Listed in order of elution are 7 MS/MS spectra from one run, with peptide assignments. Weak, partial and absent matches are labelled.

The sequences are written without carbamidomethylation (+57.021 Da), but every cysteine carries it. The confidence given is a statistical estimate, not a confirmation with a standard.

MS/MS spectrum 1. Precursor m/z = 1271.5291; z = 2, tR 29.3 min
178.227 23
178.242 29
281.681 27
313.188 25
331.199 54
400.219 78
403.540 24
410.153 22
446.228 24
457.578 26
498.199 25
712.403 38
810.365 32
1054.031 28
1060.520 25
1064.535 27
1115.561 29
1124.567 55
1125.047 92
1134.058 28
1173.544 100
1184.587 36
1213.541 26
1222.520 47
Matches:
* DKTESVTSGPLS(ph)PEGS(ph)PSKS(ph)PSK (confidence 45%)
Explained peaks: y4-H3PO4 (400.22) | y3 (331.20) | precursor-H3PO4++ (1222.52) | y7-H3PO4 (712.40) | b12-H3PO4 (1184.59) | y7 (810.37) | b11 (1115.56) | y4 (498.20) | y3-H2O (313.19)

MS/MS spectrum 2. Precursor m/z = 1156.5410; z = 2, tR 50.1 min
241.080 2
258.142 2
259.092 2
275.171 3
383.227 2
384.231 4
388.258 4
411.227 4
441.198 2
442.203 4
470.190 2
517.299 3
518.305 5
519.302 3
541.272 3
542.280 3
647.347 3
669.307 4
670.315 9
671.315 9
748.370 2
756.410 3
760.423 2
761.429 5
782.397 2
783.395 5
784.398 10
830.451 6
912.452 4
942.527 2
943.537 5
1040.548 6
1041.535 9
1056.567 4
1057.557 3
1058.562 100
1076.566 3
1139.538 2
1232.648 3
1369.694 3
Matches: no reliable match

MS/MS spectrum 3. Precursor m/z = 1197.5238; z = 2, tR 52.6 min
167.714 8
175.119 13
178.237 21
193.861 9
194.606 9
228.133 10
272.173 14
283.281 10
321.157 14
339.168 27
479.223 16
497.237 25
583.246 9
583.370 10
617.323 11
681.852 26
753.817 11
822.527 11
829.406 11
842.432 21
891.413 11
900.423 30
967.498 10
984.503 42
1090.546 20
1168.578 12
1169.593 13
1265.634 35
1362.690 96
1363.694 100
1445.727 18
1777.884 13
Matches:
* AS(ph)PTGTPGTT(ph)PPPSPGGGVGGAAWR at M+1 (confidence 45%)
* ASPTGT(ph)PGTT(ph)PPPSPGGGVGGAAWR at M+1 (confidence 30%)
* ASPT(ph)GTPGTT(ph)PPPSPGGGVGGAAWR at M+1 (confidence 5%)
These differ only in where the modification sits.
Source protein: Serine/threonine-protein kinase BRSK1 (Brsk1, Q5RJI5)
Explained peaks for the first candidate: y15 isotope (1363.69) | y15 (1362.69) | y11 (984.50) | y14 (1265.63) | b4-H3PO4 (339.17) | y15++ (681.85) | b6-H3PO4 (497.24) | y16-H3PO4 (1445.73) | y1 (175.12) | y13 (1168.58) | y19-NH3++ (891.41) | y6 (617.32)

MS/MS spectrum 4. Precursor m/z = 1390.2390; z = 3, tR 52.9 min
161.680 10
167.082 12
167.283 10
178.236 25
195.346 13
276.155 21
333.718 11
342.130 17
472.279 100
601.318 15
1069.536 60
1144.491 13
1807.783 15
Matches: unassigned

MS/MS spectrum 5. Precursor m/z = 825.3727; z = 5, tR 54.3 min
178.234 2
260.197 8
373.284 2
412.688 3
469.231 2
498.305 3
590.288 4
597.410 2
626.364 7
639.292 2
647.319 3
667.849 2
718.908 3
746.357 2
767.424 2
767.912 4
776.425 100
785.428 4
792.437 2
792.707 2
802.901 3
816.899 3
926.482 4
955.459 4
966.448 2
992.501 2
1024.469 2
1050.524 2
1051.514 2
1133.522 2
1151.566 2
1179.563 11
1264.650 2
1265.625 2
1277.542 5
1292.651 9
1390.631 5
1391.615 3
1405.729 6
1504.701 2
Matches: no peptide assigned

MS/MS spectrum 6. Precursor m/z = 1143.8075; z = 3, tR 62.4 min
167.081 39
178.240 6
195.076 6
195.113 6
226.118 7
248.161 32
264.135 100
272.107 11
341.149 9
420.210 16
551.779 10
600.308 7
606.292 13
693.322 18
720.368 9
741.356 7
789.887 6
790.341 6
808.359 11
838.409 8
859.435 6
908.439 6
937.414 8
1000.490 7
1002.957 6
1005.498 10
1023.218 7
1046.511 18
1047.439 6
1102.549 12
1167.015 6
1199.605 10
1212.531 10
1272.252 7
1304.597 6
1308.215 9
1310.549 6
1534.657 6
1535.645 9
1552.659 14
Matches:
* AIQAGCS(ph)QEEDSVSLQS(ph)LS(ph)PPPSTGSLSNSR (confidence 15%)
* AIQAGCS(ph)QEEDSVS(ph)LQSLS(ph)PPPSTGSLSNSR (confidence 10%)
* AIQAGCS(ph)QEEDS(ph)VSLQSLS(ph)PPPSTGSLSNSR (confidence 10%)
* AIQAGCSQEEDS(ph)VSLQS(ph)LS(ph)PPPSTGSLSNSR (confidence 5%)
These differ only in where the modification sits.
Explained peaks for the first candidate: y11 (1102.55) | y12 (1199.61) | y10 (1005.50) | y11++ (551.78) | y7 (720.37) | y12++ (600.31) | y9 (908.44)

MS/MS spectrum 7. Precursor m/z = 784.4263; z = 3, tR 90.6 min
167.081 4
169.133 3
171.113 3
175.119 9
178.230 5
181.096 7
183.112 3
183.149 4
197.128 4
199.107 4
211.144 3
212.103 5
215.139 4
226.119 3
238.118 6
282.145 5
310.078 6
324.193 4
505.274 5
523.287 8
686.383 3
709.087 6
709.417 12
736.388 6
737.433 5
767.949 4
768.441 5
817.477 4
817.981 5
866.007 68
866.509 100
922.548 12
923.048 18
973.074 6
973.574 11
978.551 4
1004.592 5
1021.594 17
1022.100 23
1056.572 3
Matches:
* AGT(ph)PTLPVFQVRPGLPPTPVAR (confidence 90%)
Theoretical neutral mass: 2350.2563 Da; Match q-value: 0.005; Source protein: XK-related protein 7 (Xkr7, Q5GH64); Residues whose order the peaks leave open: A1-T3, F9-R12, P13-L15, P16-A21
Explained peaks: y16++ isotope (866.51) | y16++ (866.01) | y19++ isotope (1022.10) | y17++ isotope (923.05) | y19++ (1021.59) | y17++ (922.55) | y18++ isotope (973.57) | y1 (175.12) | b6-H3PO4 (523.29) | y18++ (973.07) | b3 (310.08) | y10 (1004.59) | y15++ isotope (817.98) | y7 (737.43) | b3-H3PO4 (212.10) | y14++ (767.95) | y15++ (817.48)

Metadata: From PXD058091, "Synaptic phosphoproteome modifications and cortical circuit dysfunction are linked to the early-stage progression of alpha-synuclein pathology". The analysed material came from Mus musculus. Sample details: strain: C57; material: sensorimotor cortex homogenate; treatment: monomeric alpha-synuclein (control); time: 3 months post-injection; extract: phosphopeptide enrichment (PolyMAC). The peptides result from digestion with trypsin. The mass spectrometer used was Orbitrap Fusion Lumos, with HCD as the fragmentation method.